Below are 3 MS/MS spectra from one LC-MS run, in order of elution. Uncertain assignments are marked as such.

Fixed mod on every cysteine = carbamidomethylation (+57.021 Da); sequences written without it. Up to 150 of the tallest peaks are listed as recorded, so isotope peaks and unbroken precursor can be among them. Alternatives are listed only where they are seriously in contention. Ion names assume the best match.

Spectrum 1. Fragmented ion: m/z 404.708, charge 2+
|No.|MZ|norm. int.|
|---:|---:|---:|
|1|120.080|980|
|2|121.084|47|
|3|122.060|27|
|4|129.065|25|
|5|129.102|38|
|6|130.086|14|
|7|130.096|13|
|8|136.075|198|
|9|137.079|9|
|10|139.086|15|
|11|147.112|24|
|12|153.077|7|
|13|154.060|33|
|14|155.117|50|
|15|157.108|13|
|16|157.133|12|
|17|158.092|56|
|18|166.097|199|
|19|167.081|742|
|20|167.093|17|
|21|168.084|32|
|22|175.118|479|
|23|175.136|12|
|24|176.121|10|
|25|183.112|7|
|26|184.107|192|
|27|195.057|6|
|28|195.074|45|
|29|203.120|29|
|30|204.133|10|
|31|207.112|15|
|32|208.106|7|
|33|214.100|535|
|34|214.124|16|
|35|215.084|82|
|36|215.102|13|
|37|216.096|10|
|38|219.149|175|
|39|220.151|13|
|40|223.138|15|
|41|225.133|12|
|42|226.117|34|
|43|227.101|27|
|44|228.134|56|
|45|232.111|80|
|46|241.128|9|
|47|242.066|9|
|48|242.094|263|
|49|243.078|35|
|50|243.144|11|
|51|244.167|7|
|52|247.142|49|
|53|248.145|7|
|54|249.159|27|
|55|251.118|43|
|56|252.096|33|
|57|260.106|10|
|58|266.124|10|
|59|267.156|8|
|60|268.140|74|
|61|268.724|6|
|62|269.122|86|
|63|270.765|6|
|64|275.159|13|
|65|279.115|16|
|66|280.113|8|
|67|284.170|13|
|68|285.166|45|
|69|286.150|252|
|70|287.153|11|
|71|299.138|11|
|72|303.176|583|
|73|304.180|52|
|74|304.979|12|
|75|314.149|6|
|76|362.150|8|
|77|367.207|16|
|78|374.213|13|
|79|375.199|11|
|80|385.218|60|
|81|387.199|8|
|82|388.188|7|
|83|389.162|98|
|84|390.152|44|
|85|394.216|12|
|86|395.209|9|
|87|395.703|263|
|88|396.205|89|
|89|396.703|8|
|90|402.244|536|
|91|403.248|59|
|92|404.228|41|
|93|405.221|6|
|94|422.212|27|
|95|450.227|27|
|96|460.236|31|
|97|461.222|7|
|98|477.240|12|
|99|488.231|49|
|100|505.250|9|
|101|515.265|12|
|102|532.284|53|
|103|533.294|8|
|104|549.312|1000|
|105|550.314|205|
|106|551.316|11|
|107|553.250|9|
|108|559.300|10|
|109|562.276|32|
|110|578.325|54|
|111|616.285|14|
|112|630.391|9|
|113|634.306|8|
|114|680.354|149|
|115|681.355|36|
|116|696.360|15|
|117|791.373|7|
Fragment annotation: nothing assigned
Possible peptides: unassigned
Precursor neutral mass: 807.401 Da

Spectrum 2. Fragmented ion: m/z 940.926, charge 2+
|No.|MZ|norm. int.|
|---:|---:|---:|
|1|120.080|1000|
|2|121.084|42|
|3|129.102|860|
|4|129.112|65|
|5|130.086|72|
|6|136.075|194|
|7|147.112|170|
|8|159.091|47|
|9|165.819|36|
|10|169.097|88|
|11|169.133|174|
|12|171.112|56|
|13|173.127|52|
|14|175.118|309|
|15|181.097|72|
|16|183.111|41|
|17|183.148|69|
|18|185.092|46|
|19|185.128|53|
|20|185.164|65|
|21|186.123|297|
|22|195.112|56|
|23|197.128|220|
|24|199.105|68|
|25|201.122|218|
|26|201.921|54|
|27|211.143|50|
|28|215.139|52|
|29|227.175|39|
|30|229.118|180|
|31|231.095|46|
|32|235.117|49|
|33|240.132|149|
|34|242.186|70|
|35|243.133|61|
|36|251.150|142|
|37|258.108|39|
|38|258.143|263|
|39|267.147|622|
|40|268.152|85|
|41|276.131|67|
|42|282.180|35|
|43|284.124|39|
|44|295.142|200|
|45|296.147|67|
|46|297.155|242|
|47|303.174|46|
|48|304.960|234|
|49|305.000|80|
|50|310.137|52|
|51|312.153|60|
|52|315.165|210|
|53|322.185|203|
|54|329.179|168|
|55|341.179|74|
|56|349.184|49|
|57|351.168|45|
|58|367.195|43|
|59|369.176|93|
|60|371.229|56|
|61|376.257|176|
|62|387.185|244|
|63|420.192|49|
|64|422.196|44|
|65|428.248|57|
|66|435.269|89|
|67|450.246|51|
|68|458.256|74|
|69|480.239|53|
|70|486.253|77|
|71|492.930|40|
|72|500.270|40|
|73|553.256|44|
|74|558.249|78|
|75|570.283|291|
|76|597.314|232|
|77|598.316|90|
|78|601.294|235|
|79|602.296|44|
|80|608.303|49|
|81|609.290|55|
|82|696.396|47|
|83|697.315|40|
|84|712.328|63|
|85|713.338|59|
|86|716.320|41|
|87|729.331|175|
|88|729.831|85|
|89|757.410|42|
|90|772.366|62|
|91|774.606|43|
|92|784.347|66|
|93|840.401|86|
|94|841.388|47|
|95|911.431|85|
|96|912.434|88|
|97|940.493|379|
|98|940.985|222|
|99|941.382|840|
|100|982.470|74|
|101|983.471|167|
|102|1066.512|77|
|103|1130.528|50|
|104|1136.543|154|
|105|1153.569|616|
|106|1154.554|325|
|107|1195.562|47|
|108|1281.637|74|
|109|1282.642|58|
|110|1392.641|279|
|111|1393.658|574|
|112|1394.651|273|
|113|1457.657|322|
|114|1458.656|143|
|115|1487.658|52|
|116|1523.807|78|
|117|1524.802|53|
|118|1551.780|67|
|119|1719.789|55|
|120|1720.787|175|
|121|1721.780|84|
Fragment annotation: nothing assigned
Possible peptides: not identified
Precursor neutral mass: 1879.837 Da

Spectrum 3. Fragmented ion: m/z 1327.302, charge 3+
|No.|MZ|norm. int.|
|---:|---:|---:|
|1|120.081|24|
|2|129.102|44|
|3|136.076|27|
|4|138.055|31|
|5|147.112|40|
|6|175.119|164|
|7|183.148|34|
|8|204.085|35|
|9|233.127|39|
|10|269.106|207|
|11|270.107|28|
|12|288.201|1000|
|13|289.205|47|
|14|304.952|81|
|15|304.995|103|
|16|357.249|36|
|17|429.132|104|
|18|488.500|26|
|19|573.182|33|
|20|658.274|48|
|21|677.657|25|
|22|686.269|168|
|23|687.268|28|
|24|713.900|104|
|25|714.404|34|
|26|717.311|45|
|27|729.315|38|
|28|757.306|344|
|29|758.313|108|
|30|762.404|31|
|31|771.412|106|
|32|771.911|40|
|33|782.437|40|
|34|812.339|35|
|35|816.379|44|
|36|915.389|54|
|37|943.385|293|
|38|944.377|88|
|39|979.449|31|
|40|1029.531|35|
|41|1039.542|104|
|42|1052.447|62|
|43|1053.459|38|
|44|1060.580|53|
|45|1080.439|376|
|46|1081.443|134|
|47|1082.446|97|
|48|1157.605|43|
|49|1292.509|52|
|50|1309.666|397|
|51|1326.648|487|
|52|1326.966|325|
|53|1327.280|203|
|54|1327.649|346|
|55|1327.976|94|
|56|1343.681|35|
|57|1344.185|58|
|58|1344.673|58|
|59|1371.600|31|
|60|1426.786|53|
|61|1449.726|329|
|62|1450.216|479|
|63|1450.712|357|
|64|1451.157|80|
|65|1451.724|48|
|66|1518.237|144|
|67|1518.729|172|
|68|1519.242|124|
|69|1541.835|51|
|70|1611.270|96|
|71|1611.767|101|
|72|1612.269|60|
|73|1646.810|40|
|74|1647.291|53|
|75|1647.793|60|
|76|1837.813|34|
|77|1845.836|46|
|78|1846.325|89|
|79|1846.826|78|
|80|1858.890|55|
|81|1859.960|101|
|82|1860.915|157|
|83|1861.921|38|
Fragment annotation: nothing assigned
Possible peptides: unassigned
Precursor neutral mass: 3978.884 Da

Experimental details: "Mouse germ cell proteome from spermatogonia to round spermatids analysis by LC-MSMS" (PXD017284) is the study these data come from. Material from Mus musculus was analysed. Sample details: material: male germ cells; fraction: fraction 4. The peptides result from digestion with trypsin. Fragmentation was carried out by HCD, with Q Exactive HF as the instrument.